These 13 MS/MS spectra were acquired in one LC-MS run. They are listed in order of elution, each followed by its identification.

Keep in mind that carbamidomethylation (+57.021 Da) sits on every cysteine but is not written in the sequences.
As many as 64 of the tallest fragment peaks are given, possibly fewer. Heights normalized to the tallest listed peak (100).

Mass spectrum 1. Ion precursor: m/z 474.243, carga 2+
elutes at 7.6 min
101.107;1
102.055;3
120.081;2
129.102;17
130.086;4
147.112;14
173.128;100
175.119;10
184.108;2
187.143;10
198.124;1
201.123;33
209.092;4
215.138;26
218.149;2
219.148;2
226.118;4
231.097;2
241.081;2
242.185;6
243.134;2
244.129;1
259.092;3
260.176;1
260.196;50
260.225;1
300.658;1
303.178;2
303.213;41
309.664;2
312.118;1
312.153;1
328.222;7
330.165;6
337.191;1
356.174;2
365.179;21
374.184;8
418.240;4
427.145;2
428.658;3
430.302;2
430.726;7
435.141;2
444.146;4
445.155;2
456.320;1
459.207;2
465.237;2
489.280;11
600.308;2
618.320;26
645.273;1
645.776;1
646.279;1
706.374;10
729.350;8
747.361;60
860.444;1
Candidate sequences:
1. SLEEADKR (confidence 99%)
What each peak is: 173.128 = a2; 747.361 = y6; 303.213 = y2; 201.123 = b2; 618.320 = y5; 215.138 = internal-LE-CO; 365.179 = y6-H2O 2+; 489.280 = y4; 175.119 = y1; 374.184 = y6 2+; 729.350 = y6-H2O; 430.726 = y7 2+; 330.165 = b3; 418.240 = y3; 102.055 = imm. E; 259.092 = internal-EE; 243.134 = internal-LE; 465.237 = parent-H2O 2+; 600.308 = y5-H2O; 241.081 = internal-EE-H2O; 231.097 = internal-EE-CO; 459.207 = b4; 445.155 = internal-EEAD; 309.664 = y5 2+; 312.153 = b3-H2O; 300.658 = y5-H2O 2+; 101.107 = imm. K; 860.444 = y7; 645.273 = b6; 244.129 = internal-DK

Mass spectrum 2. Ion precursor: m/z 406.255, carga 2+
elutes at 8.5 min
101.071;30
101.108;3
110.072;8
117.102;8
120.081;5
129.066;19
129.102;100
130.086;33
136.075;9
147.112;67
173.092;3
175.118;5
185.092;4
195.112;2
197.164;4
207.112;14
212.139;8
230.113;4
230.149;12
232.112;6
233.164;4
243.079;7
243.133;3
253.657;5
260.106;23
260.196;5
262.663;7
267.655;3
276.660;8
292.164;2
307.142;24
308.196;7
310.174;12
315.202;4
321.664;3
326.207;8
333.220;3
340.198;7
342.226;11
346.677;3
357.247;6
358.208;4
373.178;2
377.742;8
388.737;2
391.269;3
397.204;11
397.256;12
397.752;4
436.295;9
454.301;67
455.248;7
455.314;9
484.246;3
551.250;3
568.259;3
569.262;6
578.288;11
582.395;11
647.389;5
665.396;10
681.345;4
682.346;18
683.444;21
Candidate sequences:
1. GATKPPIK (confidence 99%)
What each peak is: 129.102 = y1-H2O; 147.112 = y1; 454.301 = y4; 130.086 = y1-NH3; 101.071 = a2; 683.444 = y6; 129.066 = b2; 230.149 = internal-TK; 342.226 = y6 2+; 582.395 = y5; 665.396 = b7; 276.660 = b6 2+; 212.139 = internal-TK-H2O; 377.742 = y7 2+; 340.198 = b4-H2O; 308.196 = internal-PPI; 357.247 = y3; 647.389 = b7-H2O; 260.196 = y2; 358.208 = b4; 230.113 = b3; 267.655 = b6-H2O 2+; 101.108 = imm. K; 333.220 = y6-H2O 2+; 173.092 = internal-AT; 195.112 = internal-PP

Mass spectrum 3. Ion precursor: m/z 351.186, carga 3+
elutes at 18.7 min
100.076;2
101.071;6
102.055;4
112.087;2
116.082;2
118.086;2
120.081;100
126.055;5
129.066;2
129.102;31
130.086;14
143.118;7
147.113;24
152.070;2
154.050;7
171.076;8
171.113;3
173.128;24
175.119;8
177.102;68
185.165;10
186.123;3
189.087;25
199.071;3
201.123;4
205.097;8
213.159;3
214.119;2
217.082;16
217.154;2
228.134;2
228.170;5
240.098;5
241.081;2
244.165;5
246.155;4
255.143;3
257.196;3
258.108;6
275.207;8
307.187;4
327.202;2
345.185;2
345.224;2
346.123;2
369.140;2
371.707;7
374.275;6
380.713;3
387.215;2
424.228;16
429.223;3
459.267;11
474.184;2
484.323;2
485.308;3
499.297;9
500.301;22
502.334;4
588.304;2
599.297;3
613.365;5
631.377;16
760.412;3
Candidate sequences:
1. GFSEEQVKK (confidence 99%)
What each peak is: 120.081 = imm. F; 177.102 = a2; 129.102 = y1-H2O; 189.087 = internal-SE-CO; 147.113 = y1; 424.228 = y7 2+; 217.082 = internal-SE; 631.377 = y5; 130.086 = y1-NH3; 205.097 = b2; 275.207 = y2; 371.707 = y6-H2O 2+; 374.275 = y3; 101.071 = imm. Q; 258.108 = internal-EQ; 228.170 = internal-VK; 240.098 = internal-EQ-H2O; 613.365 = y5-H2O; 307.187 = y5-H2O 2+; 502.334 = y4; 102.055 = imm. E; 485.308 = y4-NH3; 760.412 = y6; 257.196 = y2-H2O; 380.713 = y6 2+; 199.071 = internal-SE-H2O; 346.123 = internal-SEE; 484.323 = y4-H2O; 345.185 = parent-H2O 3+; 228.134 = internal-QV; 474.184 = internal-SEEQ

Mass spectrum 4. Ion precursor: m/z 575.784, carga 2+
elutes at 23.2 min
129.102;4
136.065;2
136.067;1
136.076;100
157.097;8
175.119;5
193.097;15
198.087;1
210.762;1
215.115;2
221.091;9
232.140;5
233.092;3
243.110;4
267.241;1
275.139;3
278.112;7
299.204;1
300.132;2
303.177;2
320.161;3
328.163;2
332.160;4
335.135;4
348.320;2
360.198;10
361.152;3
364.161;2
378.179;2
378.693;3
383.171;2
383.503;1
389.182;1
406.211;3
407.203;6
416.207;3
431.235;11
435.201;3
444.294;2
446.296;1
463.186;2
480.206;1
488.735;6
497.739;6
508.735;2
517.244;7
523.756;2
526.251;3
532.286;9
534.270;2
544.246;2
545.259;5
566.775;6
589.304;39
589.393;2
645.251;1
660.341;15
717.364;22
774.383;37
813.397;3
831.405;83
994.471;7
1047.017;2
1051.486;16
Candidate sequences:
1. VGYGGGAGTAGAGR (confidence 99%)
What each peak is: 136.076 = imm. Y; 831.405 = y11; 589.304 = y7; 774.383 = y10; 717.364 = y9; 1051.486 = y13; 660.341 = y8; 193.097 = internal-GY-CO; 431.235 = y5; 360.198 = y4; 532.286 = y6; 221.091 = internal-GY; 157.097 = b2; 517.244 = y13-H2O 2+; 994.471 = y12; 278.112 = internal-GYG; 407.203 = y11-H2O 2+; 566.775 = parent-H2O 2+; 488.735 = y12-H2O 2+; 497.739 = y12 2+; 232.140 = y2; 175.119 = y1; 129.102 = a2; 243.110 = internal-GGGA; 335.135 = internal-GYGG; 813.397 = y11-H2O; 416.207 = y11 2+; 320.161 = b3; 526.251 = y13 2+; 378.693 = y10-H2O 2+; 215.115 = y2-NH3; 544.246 = b7-H2O; 303.177 = y3

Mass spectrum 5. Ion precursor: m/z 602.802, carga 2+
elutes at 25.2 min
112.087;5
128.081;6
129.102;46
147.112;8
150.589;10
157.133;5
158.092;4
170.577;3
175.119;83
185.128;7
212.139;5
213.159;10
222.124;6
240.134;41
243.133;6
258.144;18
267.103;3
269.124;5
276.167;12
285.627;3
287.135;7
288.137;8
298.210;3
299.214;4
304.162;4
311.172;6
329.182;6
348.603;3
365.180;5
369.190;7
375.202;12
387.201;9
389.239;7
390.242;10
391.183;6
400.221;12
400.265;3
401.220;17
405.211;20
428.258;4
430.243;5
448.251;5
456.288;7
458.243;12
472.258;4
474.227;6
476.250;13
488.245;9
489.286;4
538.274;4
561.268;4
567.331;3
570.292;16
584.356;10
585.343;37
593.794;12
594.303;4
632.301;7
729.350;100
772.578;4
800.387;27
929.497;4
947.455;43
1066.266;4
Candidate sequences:
1. EKFAPASPSDR (confidence 99%)
What each peak is: 729.350 = y7; 175.119 = y1; 947.455 = y9; 240.134 = b2-H2O; 800.387 = y8; 405.211 = b3; 258.144 = b2; 476.250 = b4; 593.794 = parent-H2O 2+; 458.243 = b4-H2O; 387.201 = b3-H2O; 632.301 = y6; 474.227 = y4; 365.180 = y7 2+; 112.087 = imm. R-NH3; 448.251 = a4; 158.092 = y1-NH3; 538.274 = y10 2+; 561.268 = y5

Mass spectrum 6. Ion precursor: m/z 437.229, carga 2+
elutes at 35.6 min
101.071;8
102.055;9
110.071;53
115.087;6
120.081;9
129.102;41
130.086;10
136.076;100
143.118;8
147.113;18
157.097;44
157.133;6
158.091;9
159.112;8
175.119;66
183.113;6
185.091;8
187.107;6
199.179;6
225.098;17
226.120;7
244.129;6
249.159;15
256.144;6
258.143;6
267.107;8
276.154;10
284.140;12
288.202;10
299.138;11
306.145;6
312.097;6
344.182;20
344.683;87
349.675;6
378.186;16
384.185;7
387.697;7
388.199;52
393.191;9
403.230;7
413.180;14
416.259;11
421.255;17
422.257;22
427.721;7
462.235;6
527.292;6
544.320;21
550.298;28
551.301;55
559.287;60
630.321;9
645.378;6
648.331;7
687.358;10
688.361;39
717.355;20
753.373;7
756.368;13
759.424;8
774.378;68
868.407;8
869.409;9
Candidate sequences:
1. VGSAPWEK (confidence 99%)
What each peak is: 774.378 = y7; 559.287 = y4; 157.097 = b2; 129.102 = a2; 717.355 = y6; 147.113 = y1; 413.180 = internal-PWE; 756.368 = y7-H2O; 276.154 = y2; 130.086 = y1-NH3; 102.055 = imm. E; 630.321 = y5; 226.120 = b3-H2O; 387.697 = y7 2+; 258.143 = y2-H2O; 462.235 = y3; 244.129 = b3

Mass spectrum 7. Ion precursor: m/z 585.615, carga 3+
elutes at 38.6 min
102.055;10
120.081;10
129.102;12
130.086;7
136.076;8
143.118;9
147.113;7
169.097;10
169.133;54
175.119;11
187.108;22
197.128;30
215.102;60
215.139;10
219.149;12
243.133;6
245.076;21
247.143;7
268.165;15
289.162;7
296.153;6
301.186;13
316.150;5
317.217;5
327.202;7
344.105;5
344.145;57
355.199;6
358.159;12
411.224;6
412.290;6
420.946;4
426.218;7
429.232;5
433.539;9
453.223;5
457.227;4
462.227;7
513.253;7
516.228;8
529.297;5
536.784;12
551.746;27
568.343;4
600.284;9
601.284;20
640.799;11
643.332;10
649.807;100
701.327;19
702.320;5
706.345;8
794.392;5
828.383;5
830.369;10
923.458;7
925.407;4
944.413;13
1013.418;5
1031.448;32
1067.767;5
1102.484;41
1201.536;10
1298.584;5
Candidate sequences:
1. VDELPVASNETSSHNR (confidence 99%)
What each peak is: 649.807 = y12 2+; 215.102 = b2; 344.145 = b3; 169.133 = internal-PV-CO; 1102.484 = y10; 1031.448 = y9; 197.128 = internal-PV; 551.746 = y10 2+; 187.108 = a2; 245.076 = internal-DE; 601.284 = y11 2+; 701.327 = y6; 268.165 = internal-PVA; 944.413 = y8; 358.159 = internal-DEL; 175.119 = y1; 640.799 = y12-H2O 2+; 102.055 = imm. E; 830.369 = y7; 215.139 = internal-EL-CO; 600.284 = y5; 516.228 = y9 2+; 706.345 = y13 2+; 513.253 = y4; 426.218 = y3; 289.162 = y2; 243.133 = internal-EL; 355.199 = internal-PVAS; 316.150 = a3; 429.232 = a4; 828.383 = y15 2+; 457.227 = b4

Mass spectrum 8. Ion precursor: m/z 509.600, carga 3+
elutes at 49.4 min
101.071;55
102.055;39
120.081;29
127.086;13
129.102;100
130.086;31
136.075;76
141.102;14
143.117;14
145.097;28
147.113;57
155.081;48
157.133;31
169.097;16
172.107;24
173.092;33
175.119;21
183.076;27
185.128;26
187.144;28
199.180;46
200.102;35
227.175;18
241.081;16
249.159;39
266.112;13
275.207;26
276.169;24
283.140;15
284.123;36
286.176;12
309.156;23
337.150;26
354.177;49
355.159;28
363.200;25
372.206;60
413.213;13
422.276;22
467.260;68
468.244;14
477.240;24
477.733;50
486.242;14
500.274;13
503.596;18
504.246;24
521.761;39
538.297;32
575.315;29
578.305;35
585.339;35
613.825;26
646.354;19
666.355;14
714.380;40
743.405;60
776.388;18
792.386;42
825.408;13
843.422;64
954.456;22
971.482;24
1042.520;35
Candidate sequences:
1. QATALAQEEYFKK (confidence 99%)
What each peak is: 129.102 = y1-H2O; 136.075 = imm. Y; 467.260 = b5-H2O; 843.422 = y6; 147.113 = y1; 101.071 = a1; 477.733 = y7-NH3 2+; 354.177 = b4-H2O; 155.081 = internal-AT-H2O; 714.380 = y5; 102.055 = imm. E; 521.761 = y8 2+; 284.123 = b3-NH3; 578.305 = y9 2+; 200.102 = b2; 1042.520 = y8; 585.339 = y4; 173.092 = internal-AT; 538.297 = b6-H2O; 157.133 = internal-AL-CO; 130.086 = y1-NH3; 120.081 = imm. F; 355.159 = b4-NH3; 145.097 = internal-AT-CO; 183.076 = b2-NH3; 613.825 = y10 2+; 185.128 = internal-AL; 275.207 = y2; 172.107 = a2; 477.240 = y7-H2O 2+; 276.169 = internal-FK; 971.482 = y7; 422.276 = y3; 954.456 = y7-NH3; 503.596 = parent-H2O 3+; 283.140 = b3-H2O; 468.244 = b5-NH3; 486.242 = y7 2+; 666.355 = b7-H2O; 413.213 = y6-H2O 2+; 825.408 = y6-H2O; 286.176 = internal-TAL

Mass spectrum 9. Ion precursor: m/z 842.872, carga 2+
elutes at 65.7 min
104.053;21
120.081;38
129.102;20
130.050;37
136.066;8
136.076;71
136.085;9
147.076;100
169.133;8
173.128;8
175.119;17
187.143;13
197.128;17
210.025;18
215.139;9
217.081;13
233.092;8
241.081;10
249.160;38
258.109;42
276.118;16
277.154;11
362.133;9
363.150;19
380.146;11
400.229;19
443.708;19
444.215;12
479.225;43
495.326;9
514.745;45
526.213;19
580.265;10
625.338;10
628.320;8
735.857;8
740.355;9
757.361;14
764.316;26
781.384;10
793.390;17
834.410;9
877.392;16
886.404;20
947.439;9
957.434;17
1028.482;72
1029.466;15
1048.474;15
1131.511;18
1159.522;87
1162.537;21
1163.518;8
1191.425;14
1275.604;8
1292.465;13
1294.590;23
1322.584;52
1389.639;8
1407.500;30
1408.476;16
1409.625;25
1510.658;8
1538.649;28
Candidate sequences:
1. RAATPMEEAAMYSEQ (confidence 99%)
What each peak is: 147.076 = y1; 1159.522 = b11; 1028.482 = b10; 136.076 = imm. Y; 1322.584 = b12; 514.745 = b10 2+; 479.225 = b9 2+; 258.109 = y2-H2O; 130.050 = y1-NH3; 1538.649 = b14; 1409.625 = b13; 1294.590 = a12; 104.053 = imm. M; 886.404 = b8; 526.213 = y4; 400.229 = b4; 363.150 = y3; 443.708 = b8 2+; 276.118 = y2; 757.361 = b7; 217.081 = internal-SE; 380.146 = internal-YSE; 580.265 = b11 2+; 362.133 = internal-YSE-H2O; 1510.658 = a14; 628.320 = b6

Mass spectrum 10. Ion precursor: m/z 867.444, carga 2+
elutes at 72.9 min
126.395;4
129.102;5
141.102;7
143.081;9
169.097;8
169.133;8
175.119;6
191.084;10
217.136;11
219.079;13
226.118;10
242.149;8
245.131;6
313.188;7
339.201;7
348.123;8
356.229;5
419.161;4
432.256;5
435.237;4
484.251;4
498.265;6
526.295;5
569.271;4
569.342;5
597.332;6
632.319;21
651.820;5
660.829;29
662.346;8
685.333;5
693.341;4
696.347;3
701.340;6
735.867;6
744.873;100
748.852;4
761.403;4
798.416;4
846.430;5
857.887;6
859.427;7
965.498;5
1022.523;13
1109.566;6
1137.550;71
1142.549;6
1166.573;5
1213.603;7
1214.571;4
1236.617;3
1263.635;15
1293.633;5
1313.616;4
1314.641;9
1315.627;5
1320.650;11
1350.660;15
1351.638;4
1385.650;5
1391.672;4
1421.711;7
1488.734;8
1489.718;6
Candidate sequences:
1. AGLAAGGVPTYESLGGTGR (confidence 90%)
What each peak is: 1137.550 = y11; 1350.660 = y14; 242.149 = b3; 1421.711 = y15; 313.188 = b4; 175.119 = y1; 597.332 = b8; 498.265 = b7; 1293.633 = y13; 569.342 = a8; 569.271 = y11 2+; 1236.617 = y12
Probably mixed in: LMPAGPGSGGFVTESAVR [z=2] - 245.131 = b2; 432.256 = y4; 662.346 = y6; 965.498 = y9; 1022.523 = y10; 1166.573 = y12; 1263.635 = y13; 1320.650 = y14; 1488.734 = y16

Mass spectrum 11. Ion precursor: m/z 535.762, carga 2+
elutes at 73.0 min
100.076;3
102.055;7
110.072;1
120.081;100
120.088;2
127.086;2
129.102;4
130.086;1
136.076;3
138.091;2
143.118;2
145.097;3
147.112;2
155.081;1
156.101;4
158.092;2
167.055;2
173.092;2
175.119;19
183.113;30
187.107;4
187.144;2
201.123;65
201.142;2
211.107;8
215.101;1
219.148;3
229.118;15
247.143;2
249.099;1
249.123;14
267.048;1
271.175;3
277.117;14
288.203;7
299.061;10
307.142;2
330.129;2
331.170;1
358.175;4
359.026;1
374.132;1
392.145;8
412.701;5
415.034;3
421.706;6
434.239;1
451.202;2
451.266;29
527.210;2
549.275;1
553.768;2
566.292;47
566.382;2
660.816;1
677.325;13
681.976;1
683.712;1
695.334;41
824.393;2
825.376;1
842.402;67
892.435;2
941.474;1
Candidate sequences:
1. EVFEDYLR (confidence 99%)
What each peak is: 120.081 = imm. F; 842.402 = y6; 201.123 = a2; 566.292 = y4; 695.334 = y5; 451.266 = y3; 175.119 = y1; 229.118 = b2; 249.123 = internal-FE-CO; 277.117 = internal-FE; 677.325 = y5-H2O; 211.107 = b2-H2O; 392.145 = internal-FED; 102.055 = a1; 288.203 = y2; 421.706 = y6 2+; 412.701 = y6-H2O 2+; 358.175 = b3-H2O; 271.175 = y2-NH3; 136.076 = imm. Y; 219.148 = internal-VF-CO; 158.092 = y1-NH3; 247.143 = internal-VF; 824.393 = y6-H2O; 434.239 = y3-NH3; 825.376 = y6-NH3; 941.474 = y7; 374.132 = internal-FED-H2O

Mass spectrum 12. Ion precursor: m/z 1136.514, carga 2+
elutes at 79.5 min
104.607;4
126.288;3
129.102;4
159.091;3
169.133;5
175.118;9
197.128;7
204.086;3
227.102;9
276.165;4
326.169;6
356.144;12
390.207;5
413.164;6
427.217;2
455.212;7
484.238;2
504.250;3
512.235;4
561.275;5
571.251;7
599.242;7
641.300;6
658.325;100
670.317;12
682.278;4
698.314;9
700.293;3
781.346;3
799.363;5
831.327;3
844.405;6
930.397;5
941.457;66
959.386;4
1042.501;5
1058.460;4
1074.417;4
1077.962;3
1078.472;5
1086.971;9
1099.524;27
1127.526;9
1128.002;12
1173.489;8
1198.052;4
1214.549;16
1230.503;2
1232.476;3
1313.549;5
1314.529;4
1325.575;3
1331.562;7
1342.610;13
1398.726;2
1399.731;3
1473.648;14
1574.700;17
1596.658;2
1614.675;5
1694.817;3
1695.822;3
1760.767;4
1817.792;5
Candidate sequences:
1. VPEEGWTMQDGTPWPGNNTR (confidence 99%)
What each peak is: 658.325 = y6; 941.457 = y8; 1099.524 = y10; 1574.700 = y14; 1214.549 = y11; 1473.648 = y13; 1342.610 = y12; 670.317 = a6; 356.144 = internal-PEE; 1128.002 = parent-NH3 2+; 227.102 = internal-PE; 175.118 = y1; 1086.971 = y19 2+; 698.314 = b6; 1173.489 = b10; 197.128 = b2; 1331.562 = b12; 599.242 = internal-PEEGW; 455.212 = b4; 326.169 = b3; 413.164 = internal-PEEG; 641.300 = y6-NH3; 844.405 = y7; 561.275 = y5; 1042.501 = y9; 930.397 = b8; 1817.792 = y16; 169.133 = a2; 1614.675 = b14; 799.363 = b7; 1313.549 = b12-H2O; 1078.472 = y19-H2O 2+ M+1; 390.207 = y3; 1058.460 = b9; 1760.767 = y15; 276.165 = y2; 512.235 = b5; 1314.529 = b12-NH3; 781.346 = b7-H2O; 700.293 = internal-PEEGWT; 1077.962 = y19-H2O 2+; 159.091 = imm. W; 1325.575 = y12-NH3; 504.250 = y4; 1230.503 = b11; 427.217 = a4; 1596.658 = b14-H2O; 484.238 = a5

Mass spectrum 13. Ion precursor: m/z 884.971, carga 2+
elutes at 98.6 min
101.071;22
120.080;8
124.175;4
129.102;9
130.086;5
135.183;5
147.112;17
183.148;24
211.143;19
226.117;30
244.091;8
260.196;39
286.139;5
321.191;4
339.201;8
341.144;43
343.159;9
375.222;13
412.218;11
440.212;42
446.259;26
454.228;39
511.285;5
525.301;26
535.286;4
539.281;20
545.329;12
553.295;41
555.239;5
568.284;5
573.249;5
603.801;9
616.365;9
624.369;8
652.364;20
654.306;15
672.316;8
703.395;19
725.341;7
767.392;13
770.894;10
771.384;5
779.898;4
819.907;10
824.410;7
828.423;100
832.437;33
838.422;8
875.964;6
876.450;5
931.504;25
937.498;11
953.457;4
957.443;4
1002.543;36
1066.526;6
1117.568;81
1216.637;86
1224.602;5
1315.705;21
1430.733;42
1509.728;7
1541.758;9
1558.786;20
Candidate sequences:
1. LPQDVVDAVESAVADLK (confidence 99%)
What each peak is: 828.423 = y16 2+; 1216.637 = y12; 1117.568 = y11; 341.144 = internal-PQD; 440.212 = internal-PQDV; 1430.733 = y14; 553.295 = b5; 454.228 = b4; 260.196 = y2; 1002.543 = y10; 832.437 = y8; 226.117 = internal-PQ; 525.301 = a5; 446.259 = y4; 931.504 = y9; 183.148 = a2; 101.071 = imm. Q; 1315.705 = y13; 1558.786 = y15; 652.364 = b6; 539.281 = internal-PQDVV; 703.395 = y7; 211.143 = b2; 147.112 = y1; 654.306 = internal-PQDVVD; 767.392 = b7; 375.222 = y3; 545.329 = y5; 937.498 = b9; 819.907 = y16-NH3 2+; 770.894 = y15-H2O 2+; 616.365 = y6; 1541.758 = y15-NH3; 343.159 = internal-QDV; 129.102 = y1-H2O; 624.369 = a6; 838.422 = b8; 244.091 = internal-QD; 339.201 = b3; 1509.728 = b15; 875.964 = parent-H2O 2+; 130.086 = y1-NH3; 286.139 = internal-VDA; 771.384 = y15-NH3 2+; 876.450 = parent-NH3 2+; 1224.602 = b12; 321.191 = b3-H2O; 779.898 = y15 2+; 535.286 = b5-H2O

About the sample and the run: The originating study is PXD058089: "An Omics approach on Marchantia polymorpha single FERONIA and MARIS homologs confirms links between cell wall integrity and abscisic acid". The sample was prepared from Marchantia polymorpha. Recorded for this sample: run type: fraction series; material: thallus with rhizoids; pooled conditions: Tak-1, Tak-2, Mpfer-1, Mpmri-1; extract: strong cation exchange fractionation; fraction: SCX fraction 7. Proteolytic enzyme: trypsin. Spectra were acquired by HCD fragmentation; the instrument was Q Exactive Plus.